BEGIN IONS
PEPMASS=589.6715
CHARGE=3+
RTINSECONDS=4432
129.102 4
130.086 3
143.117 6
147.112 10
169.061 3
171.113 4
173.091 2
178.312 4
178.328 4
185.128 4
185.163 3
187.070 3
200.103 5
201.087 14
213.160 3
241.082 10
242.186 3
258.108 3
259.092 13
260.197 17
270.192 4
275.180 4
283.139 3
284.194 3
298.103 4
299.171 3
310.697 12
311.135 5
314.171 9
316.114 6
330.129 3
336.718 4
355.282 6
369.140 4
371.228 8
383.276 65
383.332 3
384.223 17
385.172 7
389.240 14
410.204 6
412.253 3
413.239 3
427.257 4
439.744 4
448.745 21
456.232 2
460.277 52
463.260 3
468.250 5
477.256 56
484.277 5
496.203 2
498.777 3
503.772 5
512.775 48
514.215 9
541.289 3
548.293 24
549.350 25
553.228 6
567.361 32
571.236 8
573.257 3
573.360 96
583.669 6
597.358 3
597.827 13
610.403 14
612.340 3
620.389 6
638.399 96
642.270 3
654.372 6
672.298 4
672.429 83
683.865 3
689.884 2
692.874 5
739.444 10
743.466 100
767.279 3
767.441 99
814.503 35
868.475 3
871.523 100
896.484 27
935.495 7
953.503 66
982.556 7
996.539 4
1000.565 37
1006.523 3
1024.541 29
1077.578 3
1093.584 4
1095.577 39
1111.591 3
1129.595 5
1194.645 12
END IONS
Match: RLLPSAEEGAAVLAELK
Match confidence: near certain
Formula: C78H135N21O25 | Calculated mass: 1765.9938 Da | Mass error: -0.6 ppm | Explained intensity: 94% | Protein's organism: Rhodotorula toruloides | Neutral mass: 1765.993 Da | Stretches of unproven order: R1-L2, P4-S5
Labelled peaks:
m/z 129.102: y1-18
m/z 130.086: y1-17
m/z 143.117: AV-28 internal
m/z 147.112: y1
m/z 169.061: EG-18 internal
m/z 171.113: AV internal
m/z 173.091: AE-28 internal
m/z 185.128: LA internal
m/z 185.163: VL-28 internal
m/z 187.070: EG internal
m/z 200.103: GAA internal
m/z 201.087: AE internal
m/z 213.160: VL internal
m/z 241.082: EE-18 internal
m/z 242.186: y2-18
m/z 258.108: EGA internal
m/z 259.092: EE internal
m/z 260.197: y2
m/z 270.192: b2
m/z 275.180: b5-18^2
m/z 284.194: AVL internal
m/z 298.103: EEG-18 internal
m/z 299.171: GAAV internal
m/z 310.697: b6-18^2
m/z 314.171: LAE internal
m/z 316.114: EEG internal
m/z 330.129: AEE internal
m/z 336.718: y6^2
m/z 355.282: a3
m/z 371.228: y3-18
m/z 383.276: b3
m/z 384.223: b7^2
m/z 385.172: PSAE internal
m/z 389.240: y3
m/z 413.239: VLAE internal
m/z 427.257: y9-18^2
m/z 439.744: b8-18^2
m/z 448.745: b8^2
m/z 460.277: y4
m/z 468.250: b9-18^2
m/z 477.256: b9^2
m/z 503.772: b10-18^2
m/z 512.775: b10^2
m/z 514.215: PSAEE internal
m/z 548.293: b11^2
m/z 549.350: b5-18
m/z 567.361: b5
m/z 571.236: PSAEEG internal
m/z 573.360: y5
m/z 583.669: precursor-18^3
m/z 597.827: b12^2
m/z 610.403: a6
m/z 620.389: b6-18
m/z 638.399: b6
m/z 654.372: b13^2
m/z 672.429: y6
m/z 683.865: y14-18^2
m/z 689.884: b14^2
m/z 692.874: y14^2
m/z 739.444: a7
m/z 743.466: y7
m/z 767.441: b7
m/z 814.503: y8
m/z 871.523: y9
m/z 896.484: b8
m/z 935.495: b9-18
m/z 953.503: b9
m/z 982.556: y10-18
m/z 1000.565: y10
m/z 1006.523: b10-18
m/z 1024.541: b10
m/z 1077.578: b11-18
m/z 1095.577: b11
m/z 1111.591: y11-18
m/z 1194.645: b12

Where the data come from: Species in the dataset: Yarrowia lipolytica and Rhodotorula toruloides. Experimental condition: strain: IFO0880; material: cells; method: label-free data-dependent acquisition, Orbitrap Fusion Lumos. The proteins underwent trypsin digestion. Fragmentation by HCD.